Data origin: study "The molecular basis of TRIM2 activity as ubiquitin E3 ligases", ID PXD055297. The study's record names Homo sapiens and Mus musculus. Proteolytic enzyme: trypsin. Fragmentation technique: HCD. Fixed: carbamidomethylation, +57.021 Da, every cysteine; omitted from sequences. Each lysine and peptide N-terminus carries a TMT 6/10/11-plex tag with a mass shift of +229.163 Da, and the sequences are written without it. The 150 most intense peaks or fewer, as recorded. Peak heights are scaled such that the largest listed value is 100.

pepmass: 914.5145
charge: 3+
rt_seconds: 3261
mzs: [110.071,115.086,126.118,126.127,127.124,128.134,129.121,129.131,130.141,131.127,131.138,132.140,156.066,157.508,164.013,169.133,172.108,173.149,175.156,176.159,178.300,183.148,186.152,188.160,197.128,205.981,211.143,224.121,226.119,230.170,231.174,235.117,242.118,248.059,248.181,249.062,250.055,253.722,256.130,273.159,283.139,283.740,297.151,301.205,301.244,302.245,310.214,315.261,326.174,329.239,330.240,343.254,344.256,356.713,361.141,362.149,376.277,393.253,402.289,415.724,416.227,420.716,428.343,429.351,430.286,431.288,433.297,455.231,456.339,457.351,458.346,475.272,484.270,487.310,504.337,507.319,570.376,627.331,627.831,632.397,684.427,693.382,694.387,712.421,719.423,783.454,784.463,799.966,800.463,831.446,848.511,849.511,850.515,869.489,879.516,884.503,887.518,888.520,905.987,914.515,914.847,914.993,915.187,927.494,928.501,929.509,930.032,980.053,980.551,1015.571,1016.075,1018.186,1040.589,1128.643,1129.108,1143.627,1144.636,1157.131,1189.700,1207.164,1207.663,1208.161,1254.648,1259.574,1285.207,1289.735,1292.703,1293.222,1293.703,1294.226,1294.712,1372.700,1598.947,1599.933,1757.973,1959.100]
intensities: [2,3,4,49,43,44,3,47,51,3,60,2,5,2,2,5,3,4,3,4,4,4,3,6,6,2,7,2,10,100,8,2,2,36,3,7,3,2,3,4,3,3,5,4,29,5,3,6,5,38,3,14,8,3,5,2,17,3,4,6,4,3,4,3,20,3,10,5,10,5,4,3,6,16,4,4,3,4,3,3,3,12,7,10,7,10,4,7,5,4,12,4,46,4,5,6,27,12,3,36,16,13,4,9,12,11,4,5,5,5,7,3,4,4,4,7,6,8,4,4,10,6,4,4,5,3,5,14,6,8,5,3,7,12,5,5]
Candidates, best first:
* VTGPQATTGTPLVTMR(+14.02)PASQAGK (good)
Molecular formula: C113[13C]8H207N31[15N]2O36S
Precursor mass error: -3.4 ppm
Share of listed intensity explained: 61%
Cleavages seen: 14 of 22
Observed mass: 2740.522 Da
Order not fixed by the main ion series: P4-Q5, T8-T10, P11-V13, T14-R16, P17-A18
Annotated peaks:
whole tag	230.170
tag reporter	131.138
tag reporter	130.141
tag reporter	126.127
tag reporter	129.131
tag reporter	128.134
tag reporter	127.124
b1+	329.239
p+++	914.515
a1+	301.244
y7+	887.518
b2+	430.286
y1+	376.277
b3+	487.310
p+++ M+1	914.847
y7+ M+1	888.520
y22++ M+1	1207.663
b5+	712.421
b6+	783.454
y2+	433.297
whole tag M+1	231.174
y13++	799.966
y13+	1598.947
y5+	719.423
y18++ M+1	1016.075
b10+	1143.627
b10+ M+1	1144.636
b7+	884.503
y22++ M+2	1208.161
y17++	980.053
y17++ M+1	980.551
a1+ M+1	302.245
y13++ M+1	800.463
y18++	1015.571
y17+	1959.100
p+++ M+2	915.187
y22++	1207.164
y3+	504.337
tag reporter	126.118
a2+	402.289
b6+ M+1	784.463
a5+	684.427
y10+	1289.735
b1+ M+1	330.240
internal TGP	256.130
internal PLV	310.214
b2+ M+1	431.288
y4+	632.397
internal GPQ	283.139
tag reporter M+1	132.140